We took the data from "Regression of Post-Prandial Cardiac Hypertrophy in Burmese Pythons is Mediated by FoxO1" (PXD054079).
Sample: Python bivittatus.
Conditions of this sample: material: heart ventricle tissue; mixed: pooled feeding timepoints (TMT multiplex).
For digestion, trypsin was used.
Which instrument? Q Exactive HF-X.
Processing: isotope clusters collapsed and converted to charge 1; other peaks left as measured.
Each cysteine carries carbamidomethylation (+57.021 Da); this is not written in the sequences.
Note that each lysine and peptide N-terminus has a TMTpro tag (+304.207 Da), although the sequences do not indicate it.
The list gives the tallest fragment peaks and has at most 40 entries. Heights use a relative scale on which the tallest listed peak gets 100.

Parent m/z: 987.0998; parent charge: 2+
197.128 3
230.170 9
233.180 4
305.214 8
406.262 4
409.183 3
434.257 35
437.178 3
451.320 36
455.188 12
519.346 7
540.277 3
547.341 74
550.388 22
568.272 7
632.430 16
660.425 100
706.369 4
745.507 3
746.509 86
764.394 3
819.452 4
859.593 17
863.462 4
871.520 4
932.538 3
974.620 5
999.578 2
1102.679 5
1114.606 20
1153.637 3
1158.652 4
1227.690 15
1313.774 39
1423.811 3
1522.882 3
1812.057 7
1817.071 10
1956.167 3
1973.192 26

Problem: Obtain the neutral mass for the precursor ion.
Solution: 1972.185 Da [(m/z − 1.00728) × 2].

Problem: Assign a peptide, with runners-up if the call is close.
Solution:
- ELIPNGADIPVVK (prob. 0.99)

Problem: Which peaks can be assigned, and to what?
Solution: 451.32 y1; 550.39 y2; 746.51 y4; 859.59 y5; 974.62 y6; 1102.68 y8; 1313.77 y10; 434.26 b1; 547.34 b2; 660.43 b3; 871.52 b5; 999.58 b7; 1114.61 b8; 1227.69 b9; 1423.81 b11; 1522.88 b12; 406.26 a1; 519.35 a2; 632.43 a3; 1973.19 precursor; 197.13 PV internal; 455.19 PNGAD internal; 568.27 PNGADI internal; 305.21 tag ion

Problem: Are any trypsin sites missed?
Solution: None were missed.

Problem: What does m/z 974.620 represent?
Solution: The identity of the m/z 974.620 peak is y6: the last 6 residues (DIPVVK), charge 1+.